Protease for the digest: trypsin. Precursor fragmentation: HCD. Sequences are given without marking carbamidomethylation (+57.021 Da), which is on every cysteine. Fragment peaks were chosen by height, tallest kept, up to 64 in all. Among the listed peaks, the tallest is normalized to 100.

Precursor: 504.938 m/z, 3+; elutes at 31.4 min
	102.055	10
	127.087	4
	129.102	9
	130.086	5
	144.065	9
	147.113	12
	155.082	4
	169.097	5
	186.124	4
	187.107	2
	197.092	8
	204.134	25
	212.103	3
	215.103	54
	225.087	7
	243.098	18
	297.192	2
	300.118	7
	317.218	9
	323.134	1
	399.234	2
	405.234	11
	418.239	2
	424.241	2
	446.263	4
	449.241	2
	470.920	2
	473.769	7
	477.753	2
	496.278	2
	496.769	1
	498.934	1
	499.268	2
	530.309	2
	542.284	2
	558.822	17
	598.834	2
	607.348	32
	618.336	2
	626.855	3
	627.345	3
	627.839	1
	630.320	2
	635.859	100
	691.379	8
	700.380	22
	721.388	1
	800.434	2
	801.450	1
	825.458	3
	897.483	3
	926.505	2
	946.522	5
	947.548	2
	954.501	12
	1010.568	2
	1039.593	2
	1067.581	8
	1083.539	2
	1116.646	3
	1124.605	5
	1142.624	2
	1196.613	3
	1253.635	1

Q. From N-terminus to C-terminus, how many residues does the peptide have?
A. Length: 15 residues.

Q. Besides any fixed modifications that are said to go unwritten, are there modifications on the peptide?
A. Yes. Reportable: acetylation on the N-terminus.

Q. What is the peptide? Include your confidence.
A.
1. [Acetyl]-AEGPGLSRTGVELGK (0.99)

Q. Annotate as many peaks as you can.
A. 102.055 imm E, 127.087 int. GP-CO, 129.102 y1-H2O, 130.086 y1-NH3, 147.113 y1, 155.082 int. GP, 186.124 y2-H2O, 187.107 y2-NH3, 204.134 y2, 212.103 int. GPG, 215.103 a2, 225.087 b2-H2O, 243.098 b2, 300.118 b3, 317.218 y3, 405.234 y12+++, 424.241 y13+++, 446.263 y4, 473.769 y9++, 498.934 parent-H2O+++, 499.268 parent-NH3+++, 530.309 y10++, 558.822 y11++, 598.834 y12-NH3++, 607.348 y12++, 626.855 y13-H2O++, 627.345 y13-NH3++, 635.859 y13++, 691.379 y14-H2O++, 700.380 y14++, 946.522 y9, 1116.646 y11